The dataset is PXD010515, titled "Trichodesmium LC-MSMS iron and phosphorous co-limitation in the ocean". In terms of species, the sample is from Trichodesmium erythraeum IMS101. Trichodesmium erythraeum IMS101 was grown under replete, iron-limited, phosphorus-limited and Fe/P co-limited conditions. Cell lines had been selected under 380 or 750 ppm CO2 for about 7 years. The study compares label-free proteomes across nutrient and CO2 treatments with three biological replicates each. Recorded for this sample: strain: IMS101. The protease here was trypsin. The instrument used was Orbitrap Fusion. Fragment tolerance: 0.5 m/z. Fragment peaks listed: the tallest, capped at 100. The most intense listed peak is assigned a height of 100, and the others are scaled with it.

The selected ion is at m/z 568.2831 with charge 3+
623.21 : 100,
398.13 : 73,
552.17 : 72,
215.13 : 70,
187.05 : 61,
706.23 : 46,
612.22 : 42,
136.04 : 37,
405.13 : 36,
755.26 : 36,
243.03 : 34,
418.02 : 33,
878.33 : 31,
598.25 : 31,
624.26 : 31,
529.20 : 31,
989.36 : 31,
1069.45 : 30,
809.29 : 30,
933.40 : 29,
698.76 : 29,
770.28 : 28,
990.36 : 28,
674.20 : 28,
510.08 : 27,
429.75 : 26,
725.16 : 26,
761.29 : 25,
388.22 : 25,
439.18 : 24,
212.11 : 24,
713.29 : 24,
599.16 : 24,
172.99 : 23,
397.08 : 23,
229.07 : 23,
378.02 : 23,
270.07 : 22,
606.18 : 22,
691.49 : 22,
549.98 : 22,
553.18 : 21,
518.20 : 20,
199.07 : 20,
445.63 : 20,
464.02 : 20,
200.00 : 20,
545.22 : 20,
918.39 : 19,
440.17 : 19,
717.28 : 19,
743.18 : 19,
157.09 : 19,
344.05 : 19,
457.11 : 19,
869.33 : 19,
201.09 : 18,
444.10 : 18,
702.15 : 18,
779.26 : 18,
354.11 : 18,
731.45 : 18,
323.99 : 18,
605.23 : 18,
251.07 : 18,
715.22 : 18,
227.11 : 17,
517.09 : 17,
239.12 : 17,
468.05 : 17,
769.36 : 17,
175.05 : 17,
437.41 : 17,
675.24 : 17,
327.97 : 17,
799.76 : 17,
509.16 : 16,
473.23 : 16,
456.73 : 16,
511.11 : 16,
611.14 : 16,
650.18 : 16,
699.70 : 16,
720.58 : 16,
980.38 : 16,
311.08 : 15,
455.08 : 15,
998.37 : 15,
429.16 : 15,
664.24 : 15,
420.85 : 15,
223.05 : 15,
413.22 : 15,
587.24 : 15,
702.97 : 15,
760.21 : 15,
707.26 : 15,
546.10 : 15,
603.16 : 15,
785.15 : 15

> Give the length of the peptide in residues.
Residue count: 14.

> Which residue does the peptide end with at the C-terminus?
Arginine (R).

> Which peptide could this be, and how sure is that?
TLLELAEYM(ox)AFTER (0.99)

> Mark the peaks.
ion	m/z
immonium Y	136.04
y1	175.05
a2	187.05
b2	215.13
y3	405.13
b4-H2O	439.18
b4	457.11
y4	552.17
y4+i	553.18
y5-H2O	605.23
y5-NH3	606.18
y5	623.21
y5+i	624.26
y6	770.28
b8 or y7	933.40

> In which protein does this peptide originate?
ATPase involved in DNA repair (Tery_0159, Q11A21), residues 145 to 158.

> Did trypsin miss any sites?
None were missed.

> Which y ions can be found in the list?
y1, y3, y4, y5 and y6.